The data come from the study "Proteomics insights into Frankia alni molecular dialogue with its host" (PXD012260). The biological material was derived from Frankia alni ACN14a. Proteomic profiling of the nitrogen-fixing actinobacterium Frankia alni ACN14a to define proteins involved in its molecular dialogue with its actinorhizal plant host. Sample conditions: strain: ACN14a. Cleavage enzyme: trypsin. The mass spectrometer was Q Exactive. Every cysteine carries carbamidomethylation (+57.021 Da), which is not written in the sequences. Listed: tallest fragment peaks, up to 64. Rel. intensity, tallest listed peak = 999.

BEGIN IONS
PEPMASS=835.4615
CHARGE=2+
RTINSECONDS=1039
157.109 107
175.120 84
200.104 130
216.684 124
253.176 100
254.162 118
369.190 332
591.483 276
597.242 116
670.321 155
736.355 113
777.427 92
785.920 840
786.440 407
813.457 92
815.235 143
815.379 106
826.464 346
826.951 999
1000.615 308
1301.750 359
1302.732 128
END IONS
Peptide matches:
#1 RPDATEPHAPKPVRV: tentative, 60%
Assigned peaks:
254.162,b2
369.190,b3
670.321,b6
826.464,precursor-H2O++
826.951,precursor-NH3++
1000.615,y9
1301.750,y12